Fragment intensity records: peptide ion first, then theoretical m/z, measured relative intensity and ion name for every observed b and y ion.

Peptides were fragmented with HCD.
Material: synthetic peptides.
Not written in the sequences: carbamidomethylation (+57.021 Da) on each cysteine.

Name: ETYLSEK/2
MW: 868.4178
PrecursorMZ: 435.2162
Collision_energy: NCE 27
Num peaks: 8
147.113 17 y1
231.098 3 b2
276.155 10 y2
320.171 11 y5(2+)
363.187 100 y3
476.271 50 y4
639.335 39 y5
740.383 5 y6

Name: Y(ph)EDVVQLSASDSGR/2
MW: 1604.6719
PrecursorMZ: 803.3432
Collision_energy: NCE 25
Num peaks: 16
175.119 8 y1
319.172 9 y3
373.080 46 b2
488.106 54 b3
521.231 27 y5
587.175 63 b4
592.269 27 y6
679.301 100 y7
686.243 26 b5
792.385 73 y8
814.302 10 b6
920.443 100 y9
927.386 19 b7
1019.512 94 y10
1118.580 11 y11
1233.607 9 y12

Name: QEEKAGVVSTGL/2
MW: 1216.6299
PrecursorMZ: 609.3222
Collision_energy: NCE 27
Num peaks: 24
132.102 29 y1
189.123 100 y2
258.108 21 b2
290.171 76 y3
371.690 2 b7(2+)
377.203 61 y4
387.151 7 b3
421.224 8 b8(2+)
464.740 9 b9(2+)
476.271 26 y5
515.264 11 b10(2+)
543.775 16 b11(2+)
575.340 2 y6
632.361 5 y7
643.305 3 b6
703.398 5 y8
742.373 24 b7
831.493 9 y9
841.441 38 b8
928.473 22 b9
960.536 24 y10
1029.521 8 b10
1086.543 8 b11
1089.579 6 y11

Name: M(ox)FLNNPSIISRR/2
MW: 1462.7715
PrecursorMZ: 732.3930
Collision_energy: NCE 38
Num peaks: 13
175.119 100 y1
295.111 49 b2
408.195 28 b3
414.756 28 y7(2+)
418.252 7 y3
471.778 21 y8(2+)
528.799 5 y9(2+)
531.336 7 y4
585.341 17 y10(2+)
644.420 5 y5
658.875 30 y11(2+)
828.505 37 y7
1056.591 6 y9

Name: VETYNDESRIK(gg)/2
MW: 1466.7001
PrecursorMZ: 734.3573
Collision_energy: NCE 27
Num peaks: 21
229.118 54 b2
261.156 40 y1
330.166 33 b3
374.240 19 y2
488.246 9 y7(2+)
493.229 2 b4
530.341 12 y3
569.778 7 y8(2+)
607.272 3 b5
617.373 30 y4
620.302 43 y9(2+)
684.823 13 y10(2+)
722.299 3 b6
746.416 32 y5
861.442 46 y6
975.485 100 y7
1094.475 18 b9
1138.549 50 y8
1207.559 22 b10
1239.596 66 y9
1368.639 5 y10

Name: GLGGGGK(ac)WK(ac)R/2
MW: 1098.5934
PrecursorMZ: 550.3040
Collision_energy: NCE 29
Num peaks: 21
171.113 26 b2
175.119 19 y1
228.134 9 b3
285.156 8 b4
342.177 4 b5
345.224 16 y2
379.719 7 y5(2+)
399.199 6 b6
408.230 19 y6(2+)
436.741 16 y7(2+)
465.251 45 y8(2+)
521.793 6 y9(2+)
531.304 49 y3
569.304 2 b7
701.409 9 y4
755.383 5 b8
758.431 19 y5
815.452 25 y6
872.474 22 y7
925.489 1 b9
929.495 100 y8

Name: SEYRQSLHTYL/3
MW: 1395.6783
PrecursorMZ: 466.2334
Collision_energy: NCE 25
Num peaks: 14
132.102 18 y1
217.082 25 b2
295.165 6 y2
332.656 1 b5(2+)
396.213 2 y3
501.244 15 b8(2+)
509.277 5 y8(2+)
533.272 3 y4
551.767 32 b9(2+)
590.809 100 y9(2+)
633.299 18 b10(2+)
655.330 18 y10(2+)
733.388 3 y6
864.421 4 b7

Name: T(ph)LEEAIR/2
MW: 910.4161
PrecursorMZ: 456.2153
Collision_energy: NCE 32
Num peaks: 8
175.119 15 y1
288.203 5 y2
295.105 1 b2
359.240 19 y3
365.708 5 y6(2+)
488.283 68 y4
617.325 100 y5
730.409 57 y6

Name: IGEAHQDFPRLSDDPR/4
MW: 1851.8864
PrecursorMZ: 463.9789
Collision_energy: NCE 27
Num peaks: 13
171.113 3 b2
175.119 4 y1
272.172 100 y2
494.908 2 y12(3+)
518.587 3 y13(3+)
527.915 3 b14(3+)
551.786 3 y9(2+)
561.601 2 y14(3+)
580.608 31 y15(3+)
609.299 1 y10(2+)
673.328 2 y11(2+)
741.858 1 y12(2+)
777.376 1 y13(2+)

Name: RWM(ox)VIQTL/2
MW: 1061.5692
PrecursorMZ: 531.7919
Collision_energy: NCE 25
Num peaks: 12
132.102 23 y1
233.150 68 y2
295.149 3 b4(2+)
351.691 21 b5(2+)
361.208 11 y3
415.721 18 b6(2+)
466.245 45 b7(2+)
490.223 9 b3
589.292 34 b4
702.376 75 b5
830.434 100 b6
931.482 28 b7

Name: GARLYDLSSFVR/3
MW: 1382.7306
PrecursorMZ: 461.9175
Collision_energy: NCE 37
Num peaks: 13
129.066 3 b2
175.119 22 y1
274.187 15 y2
285.167 13 b3
398.251 7 b4
421.256 24 y3
508.288 45 y4
561.314 9 b5
595.320 58 y5
676.341 100 b6
708.404 5 y6
789.425 7 b7
823.431 2 y7

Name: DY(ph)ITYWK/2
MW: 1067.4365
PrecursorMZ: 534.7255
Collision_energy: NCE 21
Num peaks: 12
147.113 21 y1
333.192 35 y2
359.064 100 b2
472.148 34 b3
477.212 2 y6(2+)
496.255 41 y3
573.196 21 b4
597.303 69 y4
710.387 77 y5
736.259 6 b5
922.338 6 b6
953.417 3 y6

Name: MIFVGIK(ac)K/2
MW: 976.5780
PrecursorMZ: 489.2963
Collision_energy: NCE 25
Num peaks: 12
147.113 2 y1
245.132 38 b2
317.218 6 y2
367.234 7 y6(2+)
392.200 14 b3
423.776 2 y7(2+)
430.302 2 y3
487.324 32 y4
491.269 2 b4
586.392 22 y5
733.461 100 y6
846.545 10 y7

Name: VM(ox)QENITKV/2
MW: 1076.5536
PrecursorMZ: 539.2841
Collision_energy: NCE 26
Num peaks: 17
118.086 2 y1
246.181 31 y2
247.111 42 b2
347.229 26 y3
375.170 9 b3
416.232 3 y7(2+)
460.313 6 y4
480.745 12 b8(2+)
489.750 53 y8(2+)
504.212 7 b4
574.356 12 y5
618.255 8 b5
703.398 19 y6
731.339 24 b6
831.457 100 y7
960.482 3 b8
978.492 18 y8